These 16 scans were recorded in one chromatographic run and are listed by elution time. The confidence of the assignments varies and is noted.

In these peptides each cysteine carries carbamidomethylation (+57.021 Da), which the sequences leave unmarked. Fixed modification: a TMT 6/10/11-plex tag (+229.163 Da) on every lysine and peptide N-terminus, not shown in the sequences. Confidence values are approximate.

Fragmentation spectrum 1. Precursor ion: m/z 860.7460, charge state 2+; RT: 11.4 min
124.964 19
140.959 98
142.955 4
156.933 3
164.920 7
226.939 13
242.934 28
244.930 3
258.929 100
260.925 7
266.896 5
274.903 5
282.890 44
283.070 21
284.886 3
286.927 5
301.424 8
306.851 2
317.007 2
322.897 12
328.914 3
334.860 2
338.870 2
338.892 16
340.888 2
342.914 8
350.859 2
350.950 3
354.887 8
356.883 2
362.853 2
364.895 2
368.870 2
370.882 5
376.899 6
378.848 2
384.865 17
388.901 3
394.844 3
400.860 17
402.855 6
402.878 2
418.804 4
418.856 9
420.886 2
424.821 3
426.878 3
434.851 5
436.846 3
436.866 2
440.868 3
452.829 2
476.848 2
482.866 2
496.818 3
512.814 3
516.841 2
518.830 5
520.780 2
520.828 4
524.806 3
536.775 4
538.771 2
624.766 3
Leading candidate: not identified

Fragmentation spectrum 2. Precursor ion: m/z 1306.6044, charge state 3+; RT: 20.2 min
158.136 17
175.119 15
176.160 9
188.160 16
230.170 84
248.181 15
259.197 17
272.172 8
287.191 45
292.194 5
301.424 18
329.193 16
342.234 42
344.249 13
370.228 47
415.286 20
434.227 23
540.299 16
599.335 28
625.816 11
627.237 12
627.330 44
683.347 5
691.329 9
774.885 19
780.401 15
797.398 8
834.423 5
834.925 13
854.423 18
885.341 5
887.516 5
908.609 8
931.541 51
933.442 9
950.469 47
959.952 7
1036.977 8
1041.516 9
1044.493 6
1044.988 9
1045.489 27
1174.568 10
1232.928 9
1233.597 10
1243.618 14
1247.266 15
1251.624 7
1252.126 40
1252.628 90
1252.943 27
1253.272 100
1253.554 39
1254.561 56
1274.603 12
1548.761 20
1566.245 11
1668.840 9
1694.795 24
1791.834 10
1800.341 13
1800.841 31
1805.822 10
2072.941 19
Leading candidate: no peptide assigned

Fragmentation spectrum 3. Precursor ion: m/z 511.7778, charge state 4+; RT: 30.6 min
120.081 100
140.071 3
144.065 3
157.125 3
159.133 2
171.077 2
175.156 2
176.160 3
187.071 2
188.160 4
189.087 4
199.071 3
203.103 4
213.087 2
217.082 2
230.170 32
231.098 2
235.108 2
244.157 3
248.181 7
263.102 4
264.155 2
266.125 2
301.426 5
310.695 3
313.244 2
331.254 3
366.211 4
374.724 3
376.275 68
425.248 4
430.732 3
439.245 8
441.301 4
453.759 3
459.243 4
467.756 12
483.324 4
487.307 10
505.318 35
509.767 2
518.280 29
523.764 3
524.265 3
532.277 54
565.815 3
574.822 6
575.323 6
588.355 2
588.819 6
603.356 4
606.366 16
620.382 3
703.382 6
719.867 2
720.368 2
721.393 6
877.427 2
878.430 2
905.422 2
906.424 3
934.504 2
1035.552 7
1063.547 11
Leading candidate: no reliable match

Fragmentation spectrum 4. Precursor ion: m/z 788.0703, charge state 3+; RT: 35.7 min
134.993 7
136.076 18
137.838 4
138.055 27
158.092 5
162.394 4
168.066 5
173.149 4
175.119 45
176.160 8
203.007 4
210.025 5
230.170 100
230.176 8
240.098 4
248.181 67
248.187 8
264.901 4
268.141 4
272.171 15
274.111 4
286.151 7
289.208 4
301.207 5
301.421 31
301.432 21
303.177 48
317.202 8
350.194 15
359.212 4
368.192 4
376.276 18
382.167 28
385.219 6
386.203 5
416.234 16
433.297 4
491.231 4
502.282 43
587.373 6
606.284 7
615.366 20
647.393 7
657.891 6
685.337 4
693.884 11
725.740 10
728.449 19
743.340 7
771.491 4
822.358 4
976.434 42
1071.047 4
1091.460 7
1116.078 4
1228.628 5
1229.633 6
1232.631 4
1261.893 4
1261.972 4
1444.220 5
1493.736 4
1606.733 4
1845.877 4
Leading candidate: none found

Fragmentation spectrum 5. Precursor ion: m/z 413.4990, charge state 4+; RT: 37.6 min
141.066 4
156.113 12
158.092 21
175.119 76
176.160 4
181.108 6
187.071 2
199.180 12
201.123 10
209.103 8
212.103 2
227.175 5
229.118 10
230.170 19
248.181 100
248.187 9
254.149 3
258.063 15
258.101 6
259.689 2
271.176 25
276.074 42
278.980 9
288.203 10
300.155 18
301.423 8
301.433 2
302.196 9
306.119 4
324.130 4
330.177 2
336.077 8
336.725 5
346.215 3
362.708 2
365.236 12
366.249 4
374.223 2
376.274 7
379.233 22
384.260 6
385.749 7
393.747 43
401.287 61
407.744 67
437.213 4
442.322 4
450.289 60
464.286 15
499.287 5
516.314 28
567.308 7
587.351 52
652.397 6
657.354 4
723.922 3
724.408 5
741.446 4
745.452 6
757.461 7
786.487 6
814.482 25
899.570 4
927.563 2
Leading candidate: no reliable match

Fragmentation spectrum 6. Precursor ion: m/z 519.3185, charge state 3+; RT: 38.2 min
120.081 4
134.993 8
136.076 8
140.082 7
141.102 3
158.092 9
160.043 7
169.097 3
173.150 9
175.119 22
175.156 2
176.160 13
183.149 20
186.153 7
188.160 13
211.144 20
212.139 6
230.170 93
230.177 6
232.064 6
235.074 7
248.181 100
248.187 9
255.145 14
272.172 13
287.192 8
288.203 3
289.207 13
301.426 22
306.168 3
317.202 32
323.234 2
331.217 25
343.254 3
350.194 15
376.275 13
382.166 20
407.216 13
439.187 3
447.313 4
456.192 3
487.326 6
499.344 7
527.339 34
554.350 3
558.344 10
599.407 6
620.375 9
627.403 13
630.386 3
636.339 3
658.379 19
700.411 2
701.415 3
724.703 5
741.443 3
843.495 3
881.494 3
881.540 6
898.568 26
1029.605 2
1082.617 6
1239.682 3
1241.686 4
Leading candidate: unidentified

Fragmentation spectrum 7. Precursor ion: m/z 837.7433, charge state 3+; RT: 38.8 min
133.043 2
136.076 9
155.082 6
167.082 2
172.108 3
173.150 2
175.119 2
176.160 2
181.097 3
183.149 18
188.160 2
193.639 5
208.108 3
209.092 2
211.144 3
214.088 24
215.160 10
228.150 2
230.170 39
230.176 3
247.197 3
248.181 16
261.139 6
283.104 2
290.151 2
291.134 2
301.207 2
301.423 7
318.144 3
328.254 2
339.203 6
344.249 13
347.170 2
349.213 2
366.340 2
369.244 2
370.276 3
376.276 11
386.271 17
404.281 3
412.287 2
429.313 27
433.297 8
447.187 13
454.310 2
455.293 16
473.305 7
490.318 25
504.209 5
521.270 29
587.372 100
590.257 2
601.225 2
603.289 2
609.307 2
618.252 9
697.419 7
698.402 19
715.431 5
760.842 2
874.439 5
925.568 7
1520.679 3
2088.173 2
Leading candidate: no confident match

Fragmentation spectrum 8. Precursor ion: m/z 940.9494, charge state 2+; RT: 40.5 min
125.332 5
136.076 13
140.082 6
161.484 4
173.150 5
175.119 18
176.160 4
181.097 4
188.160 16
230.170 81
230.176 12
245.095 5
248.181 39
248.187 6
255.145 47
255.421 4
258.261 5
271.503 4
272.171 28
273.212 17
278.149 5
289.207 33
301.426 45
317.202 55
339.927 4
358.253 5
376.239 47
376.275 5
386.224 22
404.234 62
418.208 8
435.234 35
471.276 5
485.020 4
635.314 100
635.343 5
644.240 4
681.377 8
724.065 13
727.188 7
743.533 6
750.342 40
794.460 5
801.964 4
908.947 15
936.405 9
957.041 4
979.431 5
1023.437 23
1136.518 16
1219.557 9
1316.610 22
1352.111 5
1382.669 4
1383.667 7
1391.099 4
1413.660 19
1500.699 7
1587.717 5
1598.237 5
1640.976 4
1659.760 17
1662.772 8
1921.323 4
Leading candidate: SSPPM(+15.99)LSADDAEYPR (0.99)
Annotated peaks: y1+ 175.119, y2+ 272.171, y3+ 435.234, y5+ 635.314, y6+ 750.342, y8+ 936.405, y9+ 1023.437, y10+ 1136.518, b1+ 317.202, b2+ 404.234, y2-NH3+ 255.145, y3-NH3+ 418.208, y11-CH4SO+ 1219.557, y12-CH4SO+ 1316.610, y13-CH4SO+ 1413.660, y14-CH4SO+ 1500.699, b2-H2O+ 386.224, b5-CH4SO+ 681.377, b6-CH4SO+ 794.460, b12-CH4SO+ 1382.669, a1+ 289.207, a2+ 376.239, prec-CH4SO++ 908.947, int(PM(+15.99)) 245.095, imm(Y) 136.076, cleaved tag 230.170, b12-CH4SO+ M+1 1383.667

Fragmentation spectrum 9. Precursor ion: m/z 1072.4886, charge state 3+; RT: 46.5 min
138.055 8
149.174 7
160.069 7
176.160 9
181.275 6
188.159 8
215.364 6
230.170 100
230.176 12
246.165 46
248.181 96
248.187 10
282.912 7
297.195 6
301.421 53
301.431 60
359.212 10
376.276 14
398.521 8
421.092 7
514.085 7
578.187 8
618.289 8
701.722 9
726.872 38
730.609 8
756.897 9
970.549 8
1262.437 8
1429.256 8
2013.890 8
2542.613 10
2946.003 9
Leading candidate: unknown

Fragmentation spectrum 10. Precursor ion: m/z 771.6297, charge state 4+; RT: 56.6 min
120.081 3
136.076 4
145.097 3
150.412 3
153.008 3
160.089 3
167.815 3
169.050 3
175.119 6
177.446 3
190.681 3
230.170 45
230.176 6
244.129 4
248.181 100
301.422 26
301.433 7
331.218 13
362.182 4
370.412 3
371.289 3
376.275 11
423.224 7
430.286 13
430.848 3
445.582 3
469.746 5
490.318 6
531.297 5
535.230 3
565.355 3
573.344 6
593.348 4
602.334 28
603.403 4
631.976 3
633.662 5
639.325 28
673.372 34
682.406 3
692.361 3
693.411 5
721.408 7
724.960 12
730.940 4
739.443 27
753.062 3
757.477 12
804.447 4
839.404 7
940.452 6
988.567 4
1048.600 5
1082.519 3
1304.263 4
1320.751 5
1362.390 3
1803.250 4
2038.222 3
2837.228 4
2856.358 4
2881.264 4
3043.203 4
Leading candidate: no peptide assigned

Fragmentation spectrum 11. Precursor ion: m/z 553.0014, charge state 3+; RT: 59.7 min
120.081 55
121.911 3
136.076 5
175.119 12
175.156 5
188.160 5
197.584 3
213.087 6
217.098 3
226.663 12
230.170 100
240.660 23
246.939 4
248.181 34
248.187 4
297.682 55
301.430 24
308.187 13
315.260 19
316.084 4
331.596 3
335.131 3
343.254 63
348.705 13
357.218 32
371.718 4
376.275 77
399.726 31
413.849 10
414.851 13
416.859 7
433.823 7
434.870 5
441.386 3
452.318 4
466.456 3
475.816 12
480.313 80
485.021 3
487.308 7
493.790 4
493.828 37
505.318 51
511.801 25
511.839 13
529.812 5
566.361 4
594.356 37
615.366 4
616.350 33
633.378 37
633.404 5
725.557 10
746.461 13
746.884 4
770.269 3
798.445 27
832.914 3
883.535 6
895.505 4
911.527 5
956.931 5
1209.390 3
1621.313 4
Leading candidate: unassigned

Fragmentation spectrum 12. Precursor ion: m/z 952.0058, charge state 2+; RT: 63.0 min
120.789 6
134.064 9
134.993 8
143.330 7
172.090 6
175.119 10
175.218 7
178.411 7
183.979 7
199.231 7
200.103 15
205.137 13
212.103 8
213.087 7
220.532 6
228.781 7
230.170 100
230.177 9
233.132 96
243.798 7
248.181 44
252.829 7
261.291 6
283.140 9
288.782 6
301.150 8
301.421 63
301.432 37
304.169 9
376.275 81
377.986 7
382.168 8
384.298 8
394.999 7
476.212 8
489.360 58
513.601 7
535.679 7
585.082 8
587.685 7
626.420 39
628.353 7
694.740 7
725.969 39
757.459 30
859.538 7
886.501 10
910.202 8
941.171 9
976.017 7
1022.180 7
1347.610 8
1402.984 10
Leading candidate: no confident match

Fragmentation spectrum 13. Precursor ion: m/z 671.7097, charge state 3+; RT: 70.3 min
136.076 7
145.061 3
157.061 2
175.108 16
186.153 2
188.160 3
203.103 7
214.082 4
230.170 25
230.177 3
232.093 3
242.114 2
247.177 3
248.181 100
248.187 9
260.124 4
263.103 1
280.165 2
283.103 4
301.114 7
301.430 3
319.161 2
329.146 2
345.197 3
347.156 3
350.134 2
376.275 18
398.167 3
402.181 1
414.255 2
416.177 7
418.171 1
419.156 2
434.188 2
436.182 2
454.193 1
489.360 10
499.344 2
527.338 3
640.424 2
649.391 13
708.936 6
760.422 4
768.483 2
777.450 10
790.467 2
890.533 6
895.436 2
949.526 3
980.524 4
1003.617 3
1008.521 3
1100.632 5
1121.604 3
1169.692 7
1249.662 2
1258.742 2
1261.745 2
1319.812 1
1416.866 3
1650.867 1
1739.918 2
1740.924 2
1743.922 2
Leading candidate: unidentified

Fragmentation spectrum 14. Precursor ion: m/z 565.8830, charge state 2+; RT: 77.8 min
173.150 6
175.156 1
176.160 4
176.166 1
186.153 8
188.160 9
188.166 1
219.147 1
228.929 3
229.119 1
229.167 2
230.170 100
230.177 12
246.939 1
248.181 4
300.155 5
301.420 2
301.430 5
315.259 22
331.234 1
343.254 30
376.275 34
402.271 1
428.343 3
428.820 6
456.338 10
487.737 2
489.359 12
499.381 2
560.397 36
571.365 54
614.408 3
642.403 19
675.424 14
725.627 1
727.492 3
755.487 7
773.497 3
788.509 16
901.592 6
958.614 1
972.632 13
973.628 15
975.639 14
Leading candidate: none found

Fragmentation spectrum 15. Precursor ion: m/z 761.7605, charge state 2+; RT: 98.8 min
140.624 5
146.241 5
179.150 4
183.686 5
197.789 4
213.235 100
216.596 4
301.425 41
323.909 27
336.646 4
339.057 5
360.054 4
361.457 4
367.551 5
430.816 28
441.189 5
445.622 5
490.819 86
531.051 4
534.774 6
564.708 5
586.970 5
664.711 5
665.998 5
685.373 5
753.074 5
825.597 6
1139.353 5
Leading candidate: unidentified

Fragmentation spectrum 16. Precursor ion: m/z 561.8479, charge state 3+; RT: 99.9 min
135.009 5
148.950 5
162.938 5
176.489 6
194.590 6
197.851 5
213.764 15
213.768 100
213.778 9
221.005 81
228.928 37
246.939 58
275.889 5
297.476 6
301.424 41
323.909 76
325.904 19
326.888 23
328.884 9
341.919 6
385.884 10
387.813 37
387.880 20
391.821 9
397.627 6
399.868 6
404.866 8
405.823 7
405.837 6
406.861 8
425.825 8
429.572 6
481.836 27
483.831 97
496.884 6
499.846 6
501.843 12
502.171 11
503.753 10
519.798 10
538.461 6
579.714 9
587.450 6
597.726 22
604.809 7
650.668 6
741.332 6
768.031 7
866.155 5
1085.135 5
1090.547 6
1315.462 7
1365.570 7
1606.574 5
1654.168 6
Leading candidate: no reliable match

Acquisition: Source organism: Mus musculus. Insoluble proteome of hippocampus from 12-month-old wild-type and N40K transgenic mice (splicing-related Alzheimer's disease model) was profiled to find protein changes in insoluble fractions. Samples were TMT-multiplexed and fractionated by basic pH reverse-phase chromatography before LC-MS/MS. Recorded for this sample: run type: fraction series; material: hippocampus; time: 12 months of age; extract: RIPA-insoluble fraction (8 M urea, 2% SDS); tmt mix: wild type and N40K transgenic; fraction: 29. The digest was prepared with trypsin. Instrument: Q Exactive HF (fragmentation by HCD).